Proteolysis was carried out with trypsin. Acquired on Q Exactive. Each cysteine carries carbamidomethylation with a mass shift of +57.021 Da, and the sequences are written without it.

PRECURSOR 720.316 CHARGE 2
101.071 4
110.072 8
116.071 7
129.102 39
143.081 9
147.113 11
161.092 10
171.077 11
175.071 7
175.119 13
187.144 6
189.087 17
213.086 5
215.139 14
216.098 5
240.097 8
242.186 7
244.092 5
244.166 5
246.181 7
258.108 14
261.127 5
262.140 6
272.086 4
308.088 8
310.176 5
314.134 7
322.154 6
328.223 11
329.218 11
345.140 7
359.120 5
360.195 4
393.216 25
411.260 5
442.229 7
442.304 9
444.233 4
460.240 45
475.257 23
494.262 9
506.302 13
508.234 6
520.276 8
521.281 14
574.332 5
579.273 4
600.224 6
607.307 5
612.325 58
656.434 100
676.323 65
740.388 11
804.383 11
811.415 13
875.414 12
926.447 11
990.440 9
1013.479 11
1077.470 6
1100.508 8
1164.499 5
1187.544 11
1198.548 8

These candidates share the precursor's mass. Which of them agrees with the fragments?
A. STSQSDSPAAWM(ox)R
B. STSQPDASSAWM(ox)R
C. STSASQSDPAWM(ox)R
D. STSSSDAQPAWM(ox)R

Option D.

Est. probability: 99%
Peak assignments:
676.323,y5
612.325,y5-CH4SO
189.087,b2
258.108,b3-H2O
811.415,y7-CH4SO
175.119,y1
875.414,y7
171.077,b2-H2O
1013.479,y9-CH4SO
740.388,y6-CH4SO
804.383,y6
1187.544,y11-CH4SO
926.447,y8-CH4SO
161.092,a2
990.440,y8
1100.508,y10-CH4SO
345.140,b4-H2O
508.234,y3
1077.470,y9
322.154,y2
1164.499,y10
101.071,immonium Q
579.273,y4
444.233,y3-CH4SO